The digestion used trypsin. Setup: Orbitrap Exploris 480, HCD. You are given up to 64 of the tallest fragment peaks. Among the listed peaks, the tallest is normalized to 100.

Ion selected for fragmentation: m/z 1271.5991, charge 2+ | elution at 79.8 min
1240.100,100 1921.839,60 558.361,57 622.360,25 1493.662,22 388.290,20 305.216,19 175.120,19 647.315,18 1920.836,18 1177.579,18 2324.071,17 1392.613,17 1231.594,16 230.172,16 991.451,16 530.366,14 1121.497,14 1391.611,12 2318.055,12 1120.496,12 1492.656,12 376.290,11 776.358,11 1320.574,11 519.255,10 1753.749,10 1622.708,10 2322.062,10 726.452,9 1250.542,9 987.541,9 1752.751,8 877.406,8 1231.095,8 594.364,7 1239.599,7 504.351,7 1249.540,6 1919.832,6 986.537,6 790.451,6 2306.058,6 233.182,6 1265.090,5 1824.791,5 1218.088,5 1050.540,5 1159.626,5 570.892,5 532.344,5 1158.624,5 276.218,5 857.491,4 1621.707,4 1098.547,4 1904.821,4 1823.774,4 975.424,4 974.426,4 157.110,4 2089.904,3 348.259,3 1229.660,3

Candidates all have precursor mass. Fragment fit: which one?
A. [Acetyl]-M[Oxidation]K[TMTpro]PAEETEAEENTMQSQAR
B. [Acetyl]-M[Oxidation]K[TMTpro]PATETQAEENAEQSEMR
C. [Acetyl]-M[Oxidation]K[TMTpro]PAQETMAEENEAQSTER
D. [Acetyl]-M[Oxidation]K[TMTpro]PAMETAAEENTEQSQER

[Acetyl]-M[Oxidation]K[TMTpro]PAMETAAEENTEQSQER, candidate D. Looking at matched b and y ions, we get 6 for A, 6 for B, 6 for C and 18 for D.

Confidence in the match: 99%
Peak labels: [(157.110, "y1-H2O"), (175.120, "y1"), (305.216, "cleaved tag"), (519.255, "y4"), (558.361, "b2-CH4SO"), (594.364, "a2"), (622.360, "b2"), (647.315, "y5"), (726.452, "b4-CH4SO"), (776.358, "y6"), (790.451, "b4"), (857.491, "b5-CH4SO"), (877.406, "y7"), (974.426, "y8-NH3"), (975.424, "y8-NH3 M+1"), (986.537, "b6-CH4SO"), (991.451, "y8"), (1050.540, "b6"), (1120.496, "y9"), (1121.497, "y9 M+1"), (1158.624, "b8-CH4SO"), (1159.626, "b8-CH4SO M+1"), (1229.660, "b9-CH4SO"), (1239.599, "parent-CH4SO²⁺"), (1249.540, "y10"), (1250.542, "y10 M+1"), (1320.574, "y11"), (1391.611, "y12"), (1392.613, "y12 M+1"), (1492.656, "y13"), (1621.707, "y14"), (1752.751, "y15"), (1753.749, "y15 M+1"), (1823.774, "y16"), (1824.791, "y16 M+1"), (1920.836, "y17")]